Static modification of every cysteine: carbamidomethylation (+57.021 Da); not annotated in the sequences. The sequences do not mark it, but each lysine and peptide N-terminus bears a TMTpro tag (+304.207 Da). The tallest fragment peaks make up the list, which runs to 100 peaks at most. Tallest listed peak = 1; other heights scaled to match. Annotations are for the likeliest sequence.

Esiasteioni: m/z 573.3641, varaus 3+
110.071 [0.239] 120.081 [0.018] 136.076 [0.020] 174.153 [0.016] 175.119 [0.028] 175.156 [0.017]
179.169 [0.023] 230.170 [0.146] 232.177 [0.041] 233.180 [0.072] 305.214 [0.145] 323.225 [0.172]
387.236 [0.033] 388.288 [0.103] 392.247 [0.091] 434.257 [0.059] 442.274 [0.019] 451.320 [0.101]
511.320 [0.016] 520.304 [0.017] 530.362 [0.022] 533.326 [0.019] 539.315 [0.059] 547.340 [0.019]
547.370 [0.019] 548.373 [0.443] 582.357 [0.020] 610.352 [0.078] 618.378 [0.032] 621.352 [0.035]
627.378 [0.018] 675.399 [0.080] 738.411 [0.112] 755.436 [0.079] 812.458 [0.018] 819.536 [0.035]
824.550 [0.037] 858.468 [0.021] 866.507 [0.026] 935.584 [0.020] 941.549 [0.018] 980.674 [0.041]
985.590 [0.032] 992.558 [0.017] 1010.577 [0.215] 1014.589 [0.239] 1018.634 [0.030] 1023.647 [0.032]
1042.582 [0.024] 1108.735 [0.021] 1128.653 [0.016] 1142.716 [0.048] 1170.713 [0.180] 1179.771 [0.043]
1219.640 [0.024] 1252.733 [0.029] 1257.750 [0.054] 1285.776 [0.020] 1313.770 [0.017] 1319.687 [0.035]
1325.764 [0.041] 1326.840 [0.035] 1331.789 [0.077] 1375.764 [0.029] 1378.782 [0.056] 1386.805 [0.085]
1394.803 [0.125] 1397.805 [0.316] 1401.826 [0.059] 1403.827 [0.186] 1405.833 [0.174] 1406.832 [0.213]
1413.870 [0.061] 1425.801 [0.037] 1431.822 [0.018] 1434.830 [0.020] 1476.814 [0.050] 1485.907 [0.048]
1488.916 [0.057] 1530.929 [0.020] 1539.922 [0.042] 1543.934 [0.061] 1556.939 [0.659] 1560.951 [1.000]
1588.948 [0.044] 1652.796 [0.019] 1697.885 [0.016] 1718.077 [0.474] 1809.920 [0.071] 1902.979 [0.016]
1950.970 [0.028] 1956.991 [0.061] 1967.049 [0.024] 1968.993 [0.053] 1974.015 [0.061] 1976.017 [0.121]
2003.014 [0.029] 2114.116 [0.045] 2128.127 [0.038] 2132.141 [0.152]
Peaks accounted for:
451.320  y1
548.373  y2
980.674  y3
1108.735  y4
1179.771  y5
1326.840  y6
392.247  b1
539.315  b2
610.352  b3
738.411  b4
1170.713  b5
530.362  y2-H2O
511.320  a2
582.357  a3
1142.716  a5
1718.077  parent
120.081  imm(F)
305.214  intact tag
Sequence: SFAQKPK - good, 90%
PTMs: only the fixed ones | Chemical formula: C61[13C]21H135N13[15N]6O19 | Intensity explained: 23% | Protein's organism: Rattus norvegicus | Cleavage: one end was not made by the enzyme | Order not shown by the fragments: none

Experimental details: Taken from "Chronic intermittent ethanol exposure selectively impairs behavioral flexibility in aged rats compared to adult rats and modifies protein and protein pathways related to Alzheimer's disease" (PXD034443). Organism of origin: Rattus norvegicus. Sample conditions: material: hippocampus; time: aged (70 weeks old at start); tmt mix: ethanol gavage and water gavage rats; fraction: 21. Digest: trypsin. Recorded on Q Exactive HF.